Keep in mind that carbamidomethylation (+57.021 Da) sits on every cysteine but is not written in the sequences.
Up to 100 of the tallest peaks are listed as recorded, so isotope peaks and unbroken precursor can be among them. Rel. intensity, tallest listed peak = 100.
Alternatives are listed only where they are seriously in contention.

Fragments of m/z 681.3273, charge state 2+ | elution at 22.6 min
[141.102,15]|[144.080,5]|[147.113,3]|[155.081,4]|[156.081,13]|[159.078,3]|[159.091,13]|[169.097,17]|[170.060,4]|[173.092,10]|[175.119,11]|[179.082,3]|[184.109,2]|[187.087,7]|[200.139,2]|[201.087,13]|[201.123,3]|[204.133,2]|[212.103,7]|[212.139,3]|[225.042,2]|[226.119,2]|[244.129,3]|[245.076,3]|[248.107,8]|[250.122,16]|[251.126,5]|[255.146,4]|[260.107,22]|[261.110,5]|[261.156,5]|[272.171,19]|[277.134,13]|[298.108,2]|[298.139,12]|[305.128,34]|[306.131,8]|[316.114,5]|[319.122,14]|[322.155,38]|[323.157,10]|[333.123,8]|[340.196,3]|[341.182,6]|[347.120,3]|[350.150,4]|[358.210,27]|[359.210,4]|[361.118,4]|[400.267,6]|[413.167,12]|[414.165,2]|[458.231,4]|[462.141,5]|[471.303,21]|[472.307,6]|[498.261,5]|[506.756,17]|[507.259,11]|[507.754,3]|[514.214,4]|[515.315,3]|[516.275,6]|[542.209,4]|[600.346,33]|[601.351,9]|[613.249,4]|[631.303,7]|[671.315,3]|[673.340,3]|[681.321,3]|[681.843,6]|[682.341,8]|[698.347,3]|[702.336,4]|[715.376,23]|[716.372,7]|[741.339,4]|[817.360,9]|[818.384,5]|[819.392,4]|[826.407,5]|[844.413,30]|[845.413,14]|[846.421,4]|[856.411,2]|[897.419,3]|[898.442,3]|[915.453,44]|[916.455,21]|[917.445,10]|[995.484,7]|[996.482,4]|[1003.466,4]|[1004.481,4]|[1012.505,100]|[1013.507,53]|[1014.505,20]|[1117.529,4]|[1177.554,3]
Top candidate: WYPAEDEAKPR (confident)
Modified residues: none; Elemental formula: C62H88N16O19; Monoisotopic mass: 1360.6412 Da; Error: -0.8 ppm; Intensity explained: 63%; Protein: 60S ribosomal protein L6 (MMYC01_200531, A0A175WGX5); Position in protein: 27-37; Observed mass: 1360.640 Da; Residues the ladder does not order: W1-Y2
Peaks accounted for: internal PA-CO (141.10), Imm-W (159.09), internal PA (169.10), internal AE-CO (173.09), y1+ (175.12), internal AK (200.14), internal AE (201.09), internal ED (245.08), y2-NH3+ (255.15), y2+ (272.17), internal PAE (298.14), internal AED (316.11), a2+ (322.16), a2+ 13C (323.16), b2+ (350.15), y3+ (400.27), internal PAED (413.17), y8++ (458.23), y4+ (471.30), y4+ 13C (472.31), y9++ (506.76), y9++ 13C (507.26), internal PAEDE (542.21), y5+ (600.35), y5+ 13C (601.35), internal PAEDEA (613.25), y6-NH3+ (698.35), y6+ (715.38), y7-H2O+ (826.41), y7+ (844.41), y7+ 13C (845.41), y7+ 13C2 (846.42), y8+ (915.45), y8+ 13C (916.46), y9-NH3+ (995.48), y9-NH3+ 13C (996.48), y9+ (1012.51), y9+ 13C (1013.51), y9+ 13C2 (1014.51)

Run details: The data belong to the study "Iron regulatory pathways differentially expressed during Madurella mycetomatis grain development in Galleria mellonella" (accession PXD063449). Origin (species): Madurella mycetomatis. Experimental condition: strain: MM55; material: mycelia; treatment: iron limitation; time: 7 days; medium: iron-deplete yeast nitrogen base with glucose and glutamine, pH 6.5; extract: SDS lysate, FASP tryptic digest. The digest was prepared with trypsin. Run on Q Exactive, fragmented with HCD.